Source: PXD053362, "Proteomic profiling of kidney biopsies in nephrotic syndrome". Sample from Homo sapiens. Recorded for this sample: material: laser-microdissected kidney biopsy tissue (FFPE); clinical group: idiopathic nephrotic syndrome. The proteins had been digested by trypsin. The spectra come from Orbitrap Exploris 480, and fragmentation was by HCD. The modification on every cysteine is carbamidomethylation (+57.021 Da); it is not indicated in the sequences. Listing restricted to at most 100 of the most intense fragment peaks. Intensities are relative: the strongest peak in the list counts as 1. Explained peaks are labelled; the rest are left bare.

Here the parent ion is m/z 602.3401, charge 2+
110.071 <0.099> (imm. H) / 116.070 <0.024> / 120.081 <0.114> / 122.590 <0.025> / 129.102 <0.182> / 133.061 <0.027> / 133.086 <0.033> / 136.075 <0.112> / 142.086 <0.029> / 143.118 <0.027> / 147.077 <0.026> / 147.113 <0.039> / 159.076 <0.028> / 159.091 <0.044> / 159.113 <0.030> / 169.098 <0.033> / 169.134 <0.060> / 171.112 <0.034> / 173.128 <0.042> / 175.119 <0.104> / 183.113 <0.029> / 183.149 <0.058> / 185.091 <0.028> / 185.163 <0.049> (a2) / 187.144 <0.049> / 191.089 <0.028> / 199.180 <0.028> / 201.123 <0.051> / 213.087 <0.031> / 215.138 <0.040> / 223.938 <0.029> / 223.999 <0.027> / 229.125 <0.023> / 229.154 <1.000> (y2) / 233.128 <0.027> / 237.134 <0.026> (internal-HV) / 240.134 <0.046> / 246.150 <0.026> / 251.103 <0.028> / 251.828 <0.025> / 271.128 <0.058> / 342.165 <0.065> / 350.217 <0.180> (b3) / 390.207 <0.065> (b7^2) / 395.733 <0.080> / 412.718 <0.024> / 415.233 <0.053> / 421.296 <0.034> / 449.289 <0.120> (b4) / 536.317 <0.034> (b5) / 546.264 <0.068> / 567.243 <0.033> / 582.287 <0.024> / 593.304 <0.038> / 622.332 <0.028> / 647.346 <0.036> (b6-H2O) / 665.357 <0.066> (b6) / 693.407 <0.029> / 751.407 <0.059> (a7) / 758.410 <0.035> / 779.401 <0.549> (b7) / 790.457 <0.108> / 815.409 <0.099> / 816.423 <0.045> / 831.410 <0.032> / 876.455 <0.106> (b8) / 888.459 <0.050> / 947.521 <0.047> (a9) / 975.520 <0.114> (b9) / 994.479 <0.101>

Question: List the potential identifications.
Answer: VLHVSENPVPL (99%)

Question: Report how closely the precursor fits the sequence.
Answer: Theoretical m/z 602.3402; mass error -0.2 ppm.

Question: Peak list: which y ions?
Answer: y2.

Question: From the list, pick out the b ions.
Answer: b3, b4, b5, b6, b7, b8 and b9.

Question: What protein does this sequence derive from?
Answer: Leucine-rich repeat-containing protein 47 (LRRC47, Q8N1G4), residues 311 to 321.